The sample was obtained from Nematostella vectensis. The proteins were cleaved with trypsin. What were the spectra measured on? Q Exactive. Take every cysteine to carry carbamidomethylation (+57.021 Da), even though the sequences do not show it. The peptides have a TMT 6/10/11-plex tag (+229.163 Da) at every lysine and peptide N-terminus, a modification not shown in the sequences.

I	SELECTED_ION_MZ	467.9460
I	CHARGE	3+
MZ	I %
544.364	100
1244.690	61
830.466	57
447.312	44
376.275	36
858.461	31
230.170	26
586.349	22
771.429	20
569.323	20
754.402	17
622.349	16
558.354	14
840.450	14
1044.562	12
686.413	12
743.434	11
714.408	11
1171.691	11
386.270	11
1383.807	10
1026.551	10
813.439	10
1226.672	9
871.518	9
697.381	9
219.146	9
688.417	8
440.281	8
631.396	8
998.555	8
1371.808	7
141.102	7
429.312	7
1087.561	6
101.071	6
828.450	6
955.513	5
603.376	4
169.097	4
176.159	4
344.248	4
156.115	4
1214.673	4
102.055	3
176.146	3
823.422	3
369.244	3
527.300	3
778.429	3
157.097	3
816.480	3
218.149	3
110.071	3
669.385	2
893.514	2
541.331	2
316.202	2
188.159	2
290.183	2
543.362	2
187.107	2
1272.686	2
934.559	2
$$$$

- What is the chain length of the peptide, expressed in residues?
  9 residues.

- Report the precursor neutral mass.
  (m/z − 1.00728) × 3 = 1400.816 Da.

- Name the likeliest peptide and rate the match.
  RAEQGSPAK, probability 0.99

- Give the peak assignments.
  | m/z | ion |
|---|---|
| 376.275 | y1 |
| 447.312 | y2 |
| 544.364 | y3 |
| 631.396 | y4 |
| 316.202 | y4(2+) |
| 688.417 | y5 |
| 816.480 | y6 |
| 386.270 | b1 |
| 586.349 | b3 |
| 714.408 | b4 |
| 771.429 | b5 |
| 858.461 | b6 |
| 955.513 | b7 |
| 1026.551 | b8 |
| 440.281 | b2-17 |
| 569.323 | b3-17 |
| 697.381 | b4-17 |
| 754.402 | b5-17 |
| 840.450 | b6-18 |
| 429.312 | a2 |
| 558.354 | a3 |
| 686.413 | a4 |
| 743.434 | a5 |
| 830.466 | a6 |
| 998.555 | a8 |
| 141.102 | internal PA-28 |
| 169.097 | internal PA |
| 101.071 | immonium Q |
| 102.055 | immonium E |
| 230.170 | whole tag |

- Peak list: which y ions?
  y1, y2, y3, y4, y5 and y6.

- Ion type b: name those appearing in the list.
  b1, b3, b4, b5, b6, b7 and b8.